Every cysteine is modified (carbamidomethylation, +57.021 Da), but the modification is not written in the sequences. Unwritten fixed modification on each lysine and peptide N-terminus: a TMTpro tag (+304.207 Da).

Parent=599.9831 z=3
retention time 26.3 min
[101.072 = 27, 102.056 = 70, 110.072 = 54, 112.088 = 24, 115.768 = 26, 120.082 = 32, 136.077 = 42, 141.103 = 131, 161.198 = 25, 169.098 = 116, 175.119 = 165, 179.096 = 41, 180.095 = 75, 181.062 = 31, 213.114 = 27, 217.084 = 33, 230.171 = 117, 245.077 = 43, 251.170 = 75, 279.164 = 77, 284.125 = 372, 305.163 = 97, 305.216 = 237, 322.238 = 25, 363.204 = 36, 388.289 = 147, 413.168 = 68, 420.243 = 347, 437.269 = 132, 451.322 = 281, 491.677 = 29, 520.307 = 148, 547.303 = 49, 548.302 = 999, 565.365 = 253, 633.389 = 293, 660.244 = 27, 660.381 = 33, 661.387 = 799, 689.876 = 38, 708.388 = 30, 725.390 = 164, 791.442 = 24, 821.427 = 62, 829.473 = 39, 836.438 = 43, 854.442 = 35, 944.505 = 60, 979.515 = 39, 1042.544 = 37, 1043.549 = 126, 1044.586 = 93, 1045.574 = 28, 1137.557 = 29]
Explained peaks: 451.322 y1, 565.365 y2, 725.390 y3, 363.204 y3^2+, 854.442 y4, 1137.557 y7, 420.243 b1, 548.302 b2, 661.387 b3, 829.473 b5, 944.505 b6, 520.307 a2, 633.389 a3, 141.103 internal PA-CO, 169.098 internal PA, 217.084 internal DE-CO, 245.077 internal DE, 284.125 internal PAD, 413.168 internal PADE, 101.072 imm(Q), 102.056 imm(E), 305.216 whole tag
First choice: DQLPADECNK 0.99
PTMs: only the fixed ones | Intensity explained: 71% | Backbone bonds with an ion: 8 of 9 | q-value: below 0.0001 | Protein: Stress-70 protein, mitochondrial (Hspa9, P38647) | Residues: 601-610

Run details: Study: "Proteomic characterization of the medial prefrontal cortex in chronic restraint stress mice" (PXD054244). Sample species: Mus musculus. Digested with trypsin. Tandem mass spectra were obtained on Orbitrap Fusion Lumos.